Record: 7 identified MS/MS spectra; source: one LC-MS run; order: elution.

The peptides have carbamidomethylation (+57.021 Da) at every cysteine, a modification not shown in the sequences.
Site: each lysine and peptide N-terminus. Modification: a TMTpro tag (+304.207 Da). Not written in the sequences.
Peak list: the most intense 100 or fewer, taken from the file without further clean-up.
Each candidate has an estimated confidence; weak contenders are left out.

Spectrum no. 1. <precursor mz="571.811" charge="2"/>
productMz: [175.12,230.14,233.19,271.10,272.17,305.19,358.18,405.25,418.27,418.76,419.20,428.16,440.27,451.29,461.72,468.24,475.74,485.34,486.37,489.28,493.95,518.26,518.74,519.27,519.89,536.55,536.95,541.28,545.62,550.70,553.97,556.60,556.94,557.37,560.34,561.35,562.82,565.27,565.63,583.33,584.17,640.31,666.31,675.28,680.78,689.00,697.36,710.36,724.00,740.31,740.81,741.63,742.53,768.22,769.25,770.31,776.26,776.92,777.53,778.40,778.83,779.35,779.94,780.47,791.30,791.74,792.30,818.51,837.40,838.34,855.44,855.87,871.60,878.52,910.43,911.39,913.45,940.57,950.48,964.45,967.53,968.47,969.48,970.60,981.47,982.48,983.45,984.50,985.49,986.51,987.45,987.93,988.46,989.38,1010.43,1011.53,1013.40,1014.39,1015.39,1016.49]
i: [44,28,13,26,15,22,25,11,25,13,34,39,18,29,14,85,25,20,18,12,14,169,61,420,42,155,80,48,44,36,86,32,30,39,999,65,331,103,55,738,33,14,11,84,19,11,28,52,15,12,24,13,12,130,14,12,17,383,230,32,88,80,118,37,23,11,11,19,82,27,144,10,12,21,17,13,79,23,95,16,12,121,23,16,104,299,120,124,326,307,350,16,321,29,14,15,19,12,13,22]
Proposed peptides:
  YDGGASIR, probability 0.99
Peaks accounted for:
ion	m/z
y1+	175.12
y6+	560.34
y7+	675.28
b1+	468.24
b2+	583.33
b4+	697.36
b6+	855.44
b7+	968.47
y2-NH3+	271.10
y3-NH3+	358.18
y4-H2O+	428.16
b2-H2O+	565.27
b6-H2O+	837.40
b7-H2O+	950.48
parent-H2O++	562.82
y6+ isotope	561.35
b2+ isotope	584.17
b6-H2O+ isotope	838.34
b7+ isotope	969.48

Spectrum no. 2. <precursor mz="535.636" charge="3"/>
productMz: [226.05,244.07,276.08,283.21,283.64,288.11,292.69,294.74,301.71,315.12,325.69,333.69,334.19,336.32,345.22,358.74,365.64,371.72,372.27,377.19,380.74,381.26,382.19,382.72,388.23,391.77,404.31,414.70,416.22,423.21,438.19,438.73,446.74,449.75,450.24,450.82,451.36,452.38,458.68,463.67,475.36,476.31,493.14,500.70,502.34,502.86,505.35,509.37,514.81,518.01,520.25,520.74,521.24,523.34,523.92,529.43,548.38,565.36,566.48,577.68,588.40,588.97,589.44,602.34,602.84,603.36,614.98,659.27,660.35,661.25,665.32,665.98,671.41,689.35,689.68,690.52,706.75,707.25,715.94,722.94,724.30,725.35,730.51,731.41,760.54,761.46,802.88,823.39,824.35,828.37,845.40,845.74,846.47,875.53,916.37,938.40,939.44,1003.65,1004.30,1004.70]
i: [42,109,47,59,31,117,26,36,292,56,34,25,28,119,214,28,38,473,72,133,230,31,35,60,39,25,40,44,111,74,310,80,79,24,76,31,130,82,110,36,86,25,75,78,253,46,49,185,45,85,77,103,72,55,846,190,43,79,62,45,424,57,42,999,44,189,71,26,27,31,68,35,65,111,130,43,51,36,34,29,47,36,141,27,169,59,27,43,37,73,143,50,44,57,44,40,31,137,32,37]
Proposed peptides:
  VAITADQPQTTR, probability 0.99
Peaks accounted for:
ion	m/z
y2+	276.08
y3+	377.19
y4+	505.35
y5+	602.34
y5++	301.71
y6+	730.51
y7+	845.40
y7++	423.21
y8+	916.37
y8++	458.68
y9++	509.37
b1+	404.31
b2+	475.36
b3+	588.40
b4+	689.35
b4++	345.22
b5+	760.54
b5++	380.74
b6+	875.53
b6++	438.19
b7+	1003.65
b7++	502.34
b4-H2O+	671.41
b2+ isotope	476.31
y6+ isotope	731.41
b5+ isotope	761.46

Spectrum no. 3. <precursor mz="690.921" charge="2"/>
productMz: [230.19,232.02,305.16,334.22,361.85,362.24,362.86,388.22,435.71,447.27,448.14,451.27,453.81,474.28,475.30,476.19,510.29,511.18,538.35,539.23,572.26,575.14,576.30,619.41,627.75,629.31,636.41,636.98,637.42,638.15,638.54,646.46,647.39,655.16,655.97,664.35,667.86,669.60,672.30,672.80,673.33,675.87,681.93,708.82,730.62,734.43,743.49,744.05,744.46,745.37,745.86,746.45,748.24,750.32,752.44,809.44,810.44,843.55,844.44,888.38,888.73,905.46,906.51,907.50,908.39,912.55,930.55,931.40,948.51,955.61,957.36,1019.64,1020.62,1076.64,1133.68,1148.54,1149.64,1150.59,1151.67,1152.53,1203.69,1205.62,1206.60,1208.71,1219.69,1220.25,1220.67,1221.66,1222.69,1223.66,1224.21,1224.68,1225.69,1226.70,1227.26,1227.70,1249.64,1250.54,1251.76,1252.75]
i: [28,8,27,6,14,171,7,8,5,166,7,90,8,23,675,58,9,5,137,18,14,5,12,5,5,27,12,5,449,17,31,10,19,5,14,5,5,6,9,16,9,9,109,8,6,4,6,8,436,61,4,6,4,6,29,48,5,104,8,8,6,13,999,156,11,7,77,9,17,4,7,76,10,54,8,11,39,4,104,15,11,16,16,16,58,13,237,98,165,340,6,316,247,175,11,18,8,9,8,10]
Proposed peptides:
  GLPGDVSK, probability 0.99
Peaks accounted for:
ion	m/z
y1+	451.27
y2+	538.35
y3+	637.42
y4+	752.44
y5+	809.44
y6+	906.51
y7+	1019.64
b1+	362.24
b2+	475.30
b4+	629.31
b5+	744.46
b6+	843.55
b7+	930.55
a2+	447.27
parent-H2O++	681.93
b2+ isotope	476.19
y2+ isotope	539.23
b5+ isotope	745.37
y5+ isotope	810.44
b6+ isotope	844.44
y6+ isotope	907.50
b7+ isotope	931.40
y7+ isotope	1020.62

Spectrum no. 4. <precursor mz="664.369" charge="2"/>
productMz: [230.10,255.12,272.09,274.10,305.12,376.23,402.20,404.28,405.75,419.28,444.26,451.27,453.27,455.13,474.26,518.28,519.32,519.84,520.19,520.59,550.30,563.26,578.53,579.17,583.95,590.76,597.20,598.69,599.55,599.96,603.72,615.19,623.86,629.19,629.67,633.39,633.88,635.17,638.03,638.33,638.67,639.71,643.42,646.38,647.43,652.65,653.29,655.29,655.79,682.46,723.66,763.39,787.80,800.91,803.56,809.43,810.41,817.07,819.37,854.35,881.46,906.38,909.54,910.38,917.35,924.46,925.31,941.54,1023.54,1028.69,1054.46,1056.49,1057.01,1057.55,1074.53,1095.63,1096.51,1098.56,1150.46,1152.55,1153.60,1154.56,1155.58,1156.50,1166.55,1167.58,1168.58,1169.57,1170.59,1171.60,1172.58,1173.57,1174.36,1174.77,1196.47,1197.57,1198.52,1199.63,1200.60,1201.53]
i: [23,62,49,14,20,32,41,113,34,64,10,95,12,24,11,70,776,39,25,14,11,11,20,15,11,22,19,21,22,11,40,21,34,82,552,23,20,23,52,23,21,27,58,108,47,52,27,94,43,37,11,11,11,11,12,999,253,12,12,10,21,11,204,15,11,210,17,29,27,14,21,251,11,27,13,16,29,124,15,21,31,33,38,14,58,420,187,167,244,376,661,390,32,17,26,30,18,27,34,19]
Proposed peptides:
  VDYQVFPR, probability 0.99
Peaks accounted for:
ion	m/z
y2+	272.09
y3+	419.28
y4+	518.28
y5+	646.38
y6+	809.43
y7+	924.46
b1+	404.28
b2+	519.32
b3+	682.46
b5+	909.54
b6+	1056.49
b7+	1153.60
y2-NH3+	255.12
y3-NH3+	402.20
a1+	376.23
a5+	881.46
parent-H2O++	655.29
y5+ isotope	647.43
b5+ isotope	910.38
y7+ isotope	925.31

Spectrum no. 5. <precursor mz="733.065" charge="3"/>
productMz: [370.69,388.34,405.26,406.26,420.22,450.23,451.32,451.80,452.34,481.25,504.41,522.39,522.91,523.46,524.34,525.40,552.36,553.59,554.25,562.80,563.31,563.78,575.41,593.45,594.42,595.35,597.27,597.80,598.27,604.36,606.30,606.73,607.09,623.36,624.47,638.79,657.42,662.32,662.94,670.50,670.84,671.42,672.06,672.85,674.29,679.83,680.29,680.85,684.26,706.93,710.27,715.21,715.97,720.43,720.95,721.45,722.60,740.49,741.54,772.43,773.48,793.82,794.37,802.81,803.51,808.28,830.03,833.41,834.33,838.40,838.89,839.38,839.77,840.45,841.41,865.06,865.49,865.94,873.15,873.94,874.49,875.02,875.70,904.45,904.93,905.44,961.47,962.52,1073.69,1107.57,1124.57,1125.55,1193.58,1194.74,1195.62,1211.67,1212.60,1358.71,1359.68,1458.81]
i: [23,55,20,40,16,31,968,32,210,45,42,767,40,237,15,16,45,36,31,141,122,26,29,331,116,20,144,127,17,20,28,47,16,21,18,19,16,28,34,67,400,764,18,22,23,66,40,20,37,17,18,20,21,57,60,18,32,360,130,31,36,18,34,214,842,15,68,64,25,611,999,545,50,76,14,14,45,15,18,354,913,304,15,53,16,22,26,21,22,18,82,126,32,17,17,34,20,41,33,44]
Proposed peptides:
  TGSGPEAGYSFVFAAK, probability 0.99
Peaks accounted for:
ion	m/z
y1+	451.32
y2+	522.39
y3+	593.45
y4+	740.49
y7+	1073.69
b1+	406.26
b6+	833.41
b7+	904.45
b8+	961.47
b8++	481.25
b9+	1124.57
b9++	562.80
b10+	1211.67
b10++	606.30
b11+	1358.71
b11++	679.83
b13++	802.81
b14++	838.89
b15++	873.94
y2-H2O+	504.41
y3-H2O+	575.41
b10-H2O+	1193.58
b10-H2O++	597.27
b11-H2O++	670.84
b12-H2O++	720.43
y3+ isotope	594.42
y4+ isotope	741.54
b6+ isotope	834.33
b10-H2O+ isotope	1194.74
b10+ isotope	1212.60
b11+ isotope	1359.68

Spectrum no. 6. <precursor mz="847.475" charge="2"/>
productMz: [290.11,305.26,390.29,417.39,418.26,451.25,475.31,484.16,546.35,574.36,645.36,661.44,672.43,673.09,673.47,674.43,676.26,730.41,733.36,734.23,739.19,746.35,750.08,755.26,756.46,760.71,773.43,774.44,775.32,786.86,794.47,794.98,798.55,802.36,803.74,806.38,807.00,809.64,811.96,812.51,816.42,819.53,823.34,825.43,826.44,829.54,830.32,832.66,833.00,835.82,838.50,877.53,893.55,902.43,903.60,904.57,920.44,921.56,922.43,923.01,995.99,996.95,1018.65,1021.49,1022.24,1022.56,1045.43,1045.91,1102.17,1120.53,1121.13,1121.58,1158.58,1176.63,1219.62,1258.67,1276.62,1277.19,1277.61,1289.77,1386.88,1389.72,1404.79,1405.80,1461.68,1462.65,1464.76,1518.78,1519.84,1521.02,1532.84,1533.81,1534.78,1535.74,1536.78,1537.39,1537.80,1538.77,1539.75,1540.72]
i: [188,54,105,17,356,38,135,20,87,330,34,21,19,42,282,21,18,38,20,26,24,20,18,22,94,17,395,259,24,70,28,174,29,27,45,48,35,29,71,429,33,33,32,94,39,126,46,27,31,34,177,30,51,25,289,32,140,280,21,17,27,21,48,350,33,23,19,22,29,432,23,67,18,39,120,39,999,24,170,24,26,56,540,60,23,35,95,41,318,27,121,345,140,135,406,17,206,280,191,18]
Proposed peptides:
  IGVVTFPGTLDDR, probability 0.99
Peaks accounted for:
ion	m/z
y2+	290.11
y7+	773.43
y8+	920.44
y9+	1021.49
y10+	1120.53
y11+	1219.62
y12+	1276.62
b1+	418.26
b2+	475.31
b3+	574.36
b4+	673.47
b6+	921.56
b7+	1018.65
b9+	1176.63
b10+	1289.77
b11+	1404.79
b12+	1519.84
y7-H2O+	755.26
y8-H2O+	902.43
y12-H2O+	1258.67
b5-H2O+	756.46
b6-H2O+	903.60
b9-H2O+	1158.58
b11-H2O+	1386.88
a1+	390.29
a3+	546.35
a4+	645.36
a6+	893.55
parent-H2O++	838.50
b4+ isotope	674.43
b6-H2O+ isotope	904.57
b6+ isotope	922.43
b11+ isotope	1405.80
b12+ isotope	1521.02

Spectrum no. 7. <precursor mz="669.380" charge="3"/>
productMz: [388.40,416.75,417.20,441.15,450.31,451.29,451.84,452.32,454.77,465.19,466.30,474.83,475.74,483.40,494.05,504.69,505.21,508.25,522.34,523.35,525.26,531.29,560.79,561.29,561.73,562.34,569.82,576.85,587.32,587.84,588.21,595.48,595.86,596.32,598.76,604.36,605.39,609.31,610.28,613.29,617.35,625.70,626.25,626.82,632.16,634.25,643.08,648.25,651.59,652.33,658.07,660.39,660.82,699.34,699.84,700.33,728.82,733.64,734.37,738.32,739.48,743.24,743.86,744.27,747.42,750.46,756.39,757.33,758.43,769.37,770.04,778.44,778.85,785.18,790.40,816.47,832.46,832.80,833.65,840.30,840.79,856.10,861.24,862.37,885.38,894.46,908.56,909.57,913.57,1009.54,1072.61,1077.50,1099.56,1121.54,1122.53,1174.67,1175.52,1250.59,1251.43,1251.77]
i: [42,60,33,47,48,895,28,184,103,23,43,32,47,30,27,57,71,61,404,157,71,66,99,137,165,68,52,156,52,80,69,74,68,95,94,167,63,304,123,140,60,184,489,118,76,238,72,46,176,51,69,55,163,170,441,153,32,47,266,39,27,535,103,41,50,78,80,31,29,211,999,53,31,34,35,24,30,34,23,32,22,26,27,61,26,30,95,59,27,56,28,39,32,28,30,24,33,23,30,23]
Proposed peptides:
  AWLADFLEFSAK, probability 0.90
Peaks accounted for:
ion	m/z
y1+	451.29
y2+	522.34
y3+	609.31
y4+	756.39
y5+	885.38
b7+	1121.54
b7++	561.73
b8+	1250.59
b8++	626.25
b9++	699.84
b10++	743.24
b11-H2O++	769.37
y2+ isotope	523.35
y3+ isotope	610.28
y4+ isotope	757.33

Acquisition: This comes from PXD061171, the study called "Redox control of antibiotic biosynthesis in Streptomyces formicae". Sample organism: Streptomyces formicae. Experimental condition: material: whole-cell biomass; medium: SFM agar; time: 5 days growth. Digestion protease: trypsin. MS/MS on Orbitrap Eclipse, fragmentation by CID. Fragment m/z values are accurate only to about 0.5.